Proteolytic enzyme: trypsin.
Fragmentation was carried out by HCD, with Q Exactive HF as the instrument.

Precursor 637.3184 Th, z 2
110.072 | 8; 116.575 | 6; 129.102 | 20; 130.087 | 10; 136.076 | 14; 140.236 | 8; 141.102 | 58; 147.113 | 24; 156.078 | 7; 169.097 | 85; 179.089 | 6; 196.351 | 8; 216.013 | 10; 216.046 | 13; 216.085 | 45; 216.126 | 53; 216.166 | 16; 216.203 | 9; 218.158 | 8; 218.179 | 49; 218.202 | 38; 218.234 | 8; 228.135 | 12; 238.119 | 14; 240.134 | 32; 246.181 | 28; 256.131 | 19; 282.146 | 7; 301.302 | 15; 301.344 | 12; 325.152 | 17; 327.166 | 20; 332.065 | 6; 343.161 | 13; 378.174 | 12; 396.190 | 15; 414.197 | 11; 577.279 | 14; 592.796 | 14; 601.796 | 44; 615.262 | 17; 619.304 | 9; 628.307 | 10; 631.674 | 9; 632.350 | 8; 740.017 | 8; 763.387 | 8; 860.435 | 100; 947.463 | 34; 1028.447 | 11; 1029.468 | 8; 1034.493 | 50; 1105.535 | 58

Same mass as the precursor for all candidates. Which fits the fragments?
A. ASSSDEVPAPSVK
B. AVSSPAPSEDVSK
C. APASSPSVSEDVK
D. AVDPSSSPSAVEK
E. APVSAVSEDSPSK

C = APASSPSVSEDVK.

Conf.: secure
Interpreted peaks:
147.113 y1
246.181 y2
577.279 y5
763.387 y7
860.435 y8
947.463 y9
1034.493 y10
1105.535 y11
601.796 y12^2
169.097 b2
240.134 b3
327.166 b4
414.197 b5
1028.447 b11
129.102 y1-18
130.087 y1-17
592.796 y12-18^2
396.190 b5-18
141.102 a2
628.307 precursor-18^2
238.119 internal PAS-18
256.131 internal PAS
343.161 internal PASS
615.262 internal PSVSED